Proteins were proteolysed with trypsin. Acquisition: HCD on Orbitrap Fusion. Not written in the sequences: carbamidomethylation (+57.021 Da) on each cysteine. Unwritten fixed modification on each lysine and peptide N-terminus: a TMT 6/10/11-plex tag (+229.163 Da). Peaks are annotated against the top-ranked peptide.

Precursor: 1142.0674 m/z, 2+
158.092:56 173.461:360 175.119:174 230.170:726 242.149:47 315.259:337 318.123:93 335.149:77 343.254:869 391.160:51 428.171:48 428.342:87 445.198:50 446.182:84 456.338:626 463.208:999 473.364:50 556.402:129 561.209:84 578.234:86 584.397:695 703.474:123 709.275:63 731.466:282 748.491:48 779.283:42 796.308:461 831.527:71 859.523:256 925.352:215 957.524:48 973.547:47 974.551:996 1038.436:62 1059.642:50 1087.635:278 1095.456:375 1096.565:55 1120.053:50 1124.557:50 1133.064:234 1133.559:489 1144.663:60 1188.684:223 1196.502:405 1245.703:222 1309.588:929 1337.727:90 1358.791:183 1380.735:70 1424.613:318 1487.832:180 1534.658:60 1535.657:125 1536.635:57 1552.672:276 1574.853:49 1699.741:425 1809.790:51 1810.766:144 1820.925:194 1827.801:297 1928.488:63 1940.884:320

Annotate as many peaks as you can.
463.208 = y3, 974.551 = b6, 1309.588 = y11, 343.254 = b1, 230.170 = whole tag, 584.397 = b3, 456.338 = b2, 1133.559 = p-NH3(2+), 796.308 = y6, 1699.741 = y14, 1196.502 = y10, 1095.456 = y9, 315.259 = a1, 1940.884 = y16, 1424.613 = y12, 1827.801 = y15, 731.466 = b4, 1087.635 = b7, 1552.672 = y13, 859.523 = b5, 1133.064 = p-H2O(2+), 1188.684 = b8, 1245.703 = b9, 925.352 = y7, 1820.925 = b14, 1358.791 = b10, 1487.832 = b11, 175.119 = y1, 1810.766 = y15-NH3, 556.402 = a3, 1535.657 = y13-NH3, 703.474 = a4, 318.123 = y2-NH3, 428.342 = a2, 578.234 = y4, 561.209 = y4-NH3, 446.182 = y3-NH3, 335.149 = y2, 831.527 = a5, 709.275 = y5, 1038.436 = y8, 1534.658 = y13-H2O, 158.092 = y1-NH3, 1809.790 = y15-H2O, 391.160 = int(FQD), 445.198 = y3-H2O, 1059.642 = a7, 1574.853 = b12, 957.524 = b6-NH3, 242.149 = int(LQ), 779.283 = y6-NH3

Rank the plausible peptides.
LLQFQDLTGIESMDQCR
Probability: 99%
Runners-up: n/a

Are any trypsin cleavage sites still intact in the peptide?
The peptide contains none.

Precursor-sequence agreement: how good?
The theoretical m/z is 1142.0692, which gives an error of -1.6 ppm.

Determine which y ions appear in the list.
y1, y2, y3, y4, y5, y6, y7, y8, y9, y10, y11, y12, y13, y14, y15 and y16.

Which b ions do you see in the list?
b1, b2, b3, b4, b5, b6, b7, b8, b9, b10, b11, b12 and b14.